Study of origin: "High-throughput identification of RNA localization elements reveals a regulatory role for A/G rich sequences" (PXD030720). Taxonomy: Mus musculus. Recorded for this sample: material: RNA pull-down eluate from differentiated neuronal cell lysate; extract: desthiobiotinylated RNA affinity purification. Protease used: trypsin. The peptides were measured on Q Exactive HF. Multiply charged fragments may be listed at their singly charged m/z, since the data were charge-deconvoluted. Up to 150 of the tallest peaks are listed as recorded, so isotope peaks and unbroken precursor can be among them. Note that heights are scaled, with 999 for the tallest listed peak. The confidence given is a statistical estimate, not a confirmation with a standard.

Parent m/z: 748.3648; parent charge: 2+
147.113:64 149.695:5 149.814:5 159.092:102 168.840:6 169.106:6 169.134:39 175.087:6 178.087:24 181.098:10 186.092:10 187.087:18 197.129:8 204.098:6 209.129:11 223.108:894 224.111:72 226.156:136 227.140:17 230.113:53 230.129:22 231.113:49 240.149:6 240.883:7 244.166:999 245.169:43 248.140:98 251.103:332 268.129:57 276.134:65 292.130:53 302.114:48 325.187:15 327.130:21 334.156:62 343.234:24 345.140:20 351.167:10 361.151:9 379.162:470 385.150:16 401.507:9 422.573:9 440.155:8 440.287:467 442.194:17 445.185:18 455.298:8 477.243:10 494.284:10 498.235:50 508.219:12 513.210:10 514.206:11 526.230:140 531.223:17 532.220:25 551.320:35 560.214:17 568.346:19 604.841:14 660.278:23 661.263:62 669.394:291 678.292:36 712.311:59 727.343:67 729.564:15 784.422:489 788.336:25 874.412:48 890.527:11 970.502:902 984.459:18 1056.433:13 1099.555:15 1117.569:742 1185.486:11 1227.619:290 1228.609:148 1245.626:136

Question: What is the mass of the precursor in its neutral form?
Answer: First m/z − 1.00728, then × 2: 1494.715 Da.

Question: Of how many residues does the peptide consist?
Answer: 12 residues.

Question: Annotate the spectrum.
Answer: 147.11 y1, 244.17 y2, 343.23 y3, 440.29 y4, 568.35 y5, 669.39 y6, 784.42 y7, 970.50 y8, 1117.57 y9, 1245.63 y10, 251.10 b2, 379.16 b3, 526.23 b4, 712.31 b5, 226.16 y2-H2O, 227.14 y2-NH3, 551.32 y5-NH3, 477.24 y8-NH3²⁺, 1099.56 y9-H2O, 1227.62 y10-H2O, 361.15 b3-H2O, 508.22 b4-H2O, 223.11 a2, 351.17 a3, 498.24 a4, 169.13 internal-PV-CO, 197.13 internal-PV, 230.11 internal-TQ, 248.14 internal-QF-CO, 276.13 internal-QF, 292.13 internal-YQ, 302.11 internal-WD, 325.19 internal-QPV, 327.13 internal-DTQ-H2O, 334.16 internal-FW, 345.14 internal-DTQ, 442.19 internal-DTQP, 531.22 internal-WDTQ, 159.09 imm. W, 224.11 a2 iso1, 245.17 y2 iso1

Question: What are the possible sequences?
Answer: SYQFWDTQPVPK
Confidence in the match: high, 99%

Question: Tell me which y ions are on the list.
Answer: y1, y2, y3, y4, y5, y6, y7, y8, y9 and y10.